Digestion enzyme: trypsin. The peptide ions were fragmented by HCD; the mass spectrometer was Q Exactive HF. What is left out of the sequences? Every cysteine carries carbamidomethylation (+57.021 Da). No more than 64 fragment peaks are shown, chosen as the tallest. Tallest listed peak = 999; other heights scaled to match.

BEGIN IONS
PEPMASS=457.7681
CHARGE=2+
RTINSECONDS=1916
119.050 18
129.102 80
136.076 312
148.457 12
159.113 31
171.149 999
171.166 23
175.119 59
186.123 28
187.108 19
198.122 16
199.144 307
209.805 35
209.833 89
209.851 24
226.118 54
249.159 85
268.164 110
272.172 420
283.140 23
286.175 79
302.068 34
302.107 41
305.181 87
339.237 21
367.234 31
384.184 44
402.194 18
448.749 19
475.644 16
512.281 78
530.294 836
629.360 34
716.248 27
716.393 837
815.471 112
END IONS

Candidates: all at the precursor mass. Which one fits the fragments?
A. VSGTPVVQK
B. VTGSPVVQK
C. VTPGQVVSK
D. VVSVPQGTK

D, namely VVSVPQGTK. b and y ions with a match: 2 for A, 1 for B, 1 for C and 7 for D.

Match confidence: 0.99
Identified fragments:
* 305.181 = y3
* 530.294 = y5
* 629.360 = y6
* 716.393 = y7
* 815.471 = y8
* 199.144 = b2
* 286.175 = b3
* 129.102 = y1-H2O
* 512.281 = y5-H2O
* 268.164 = b3-H2O
* 367.234 = b4-H2O
* 171.149 = a2
* 159.113 = int VS-CO
* 187.108 = int VS
* 198.122 = int PQ-CO
* 226.118 = int PQ
* 283.140 = int PQG